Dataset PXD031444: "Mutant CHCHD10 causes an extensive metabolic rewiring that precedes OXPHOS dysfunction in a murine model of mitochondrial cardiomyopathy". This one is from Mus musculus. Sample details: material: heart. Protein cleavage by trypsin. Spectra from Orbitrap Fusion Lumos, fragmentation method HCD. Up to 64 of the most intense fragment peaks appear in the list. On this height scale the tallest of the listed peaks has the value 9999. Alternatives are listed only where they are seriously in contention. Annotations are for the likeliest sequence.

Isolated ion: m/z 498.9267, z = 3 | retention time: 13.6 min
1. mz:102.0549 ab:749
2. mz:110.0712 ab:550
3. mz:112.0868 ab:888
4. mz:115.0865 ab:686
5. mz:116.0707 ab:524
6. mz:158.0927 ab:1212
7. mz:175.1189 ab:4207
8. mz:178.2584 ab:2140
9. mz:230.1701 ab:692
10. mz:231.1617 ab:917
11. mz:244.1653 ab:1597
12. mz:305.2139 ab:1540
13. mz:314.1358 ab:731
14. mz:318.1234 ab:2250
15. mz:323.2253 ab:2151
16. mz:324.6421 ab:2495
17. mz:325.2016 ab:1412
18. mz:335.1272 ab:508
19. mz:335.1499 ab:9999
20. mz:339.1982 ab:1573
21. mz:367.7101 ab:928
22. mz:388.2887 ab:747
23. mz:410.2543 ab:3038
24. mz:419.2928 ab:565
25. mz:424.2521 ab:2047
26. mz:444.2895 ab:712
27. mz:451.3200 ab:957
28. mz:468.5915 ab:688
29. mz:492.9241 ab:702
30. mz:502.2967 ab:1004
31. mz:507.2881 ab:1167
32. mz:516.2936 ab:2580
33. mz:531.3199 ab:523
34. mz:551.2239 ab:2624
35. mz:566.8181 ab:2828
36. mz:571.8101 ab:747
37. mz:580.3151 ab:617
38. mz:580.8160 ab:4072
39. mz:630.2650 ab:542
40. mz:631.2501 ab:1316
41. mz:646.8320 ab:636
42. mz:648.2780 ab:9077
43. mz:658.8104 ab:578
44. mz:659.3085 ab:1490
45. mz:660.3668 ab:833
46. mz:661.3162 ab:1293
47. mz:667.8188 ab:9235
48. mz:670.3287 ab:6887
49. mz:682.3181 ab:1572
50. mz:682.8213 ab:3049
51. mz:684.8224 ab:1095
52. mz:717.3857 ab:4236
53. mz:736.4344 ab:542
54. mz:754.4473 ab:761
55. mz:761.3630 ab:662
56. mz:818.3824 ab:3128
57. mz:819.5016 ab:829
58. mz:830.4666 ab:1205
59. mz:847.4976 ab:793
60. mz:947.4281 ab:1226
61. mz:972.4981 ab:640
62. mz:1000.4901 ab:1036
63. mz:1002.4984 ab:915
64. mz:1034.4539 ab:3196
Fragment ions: 175.12 = y1 +R, 335.15 = y2 +C[Carbamidomethyl], 551.22 = y4 +SE, 648.28 = y5 +P, 324.64 = y5++, 761.36 = y6 +L, 818.38 = y7 +G, 947.43 = y8 +E, 1034.45 = y9 +S, 231.16 = b1++ +[TMTpro]-R, 339.20 = b3++ +SE, 367.71 = b4++ +G, 847.50 = b5 +L, 424.25 = b5++, 516.29 = b7++ +PS, 580.82 = b8++ +E, 158.09 = y1-NH3, 318.12 = y2-NH3, 630.27 = y5-H2O, 631.25 = y5-NH3, 531.32 = b2-NH3, 660.37 = b3-NH3, 717.39 = b4-NH3, 830.47 = b5-NH3, 507.29 = b7-H2O++, 571.81 = b8-H2O++, 819.50 = a5, 492.92 = prec-H2O+++, 314.14 = internal PSE, 102.05 = immonium E, 112.09 = immonium R-NH3, 305.21 = intact tag
Candidates: {"[TMTpro]-RSEGLPSEC[Carbamidomethyl]R": 0.99}
Modified residues: a TMTpro tag on the N-terminus and carbamidomethylation on C9 | Calculated monoisotopic mass: 1493.7581 Da | Error: +0.1 ppm | Backbone bonds with an ion: 9 of 9 | Protein: Homeodomain-only protein (Hopx, Q8R1H0) | Protein positions: 60-69 | Species: Mus musculus | Measured neutral mass: 1493.758 Da | Residues the ladder does not order: none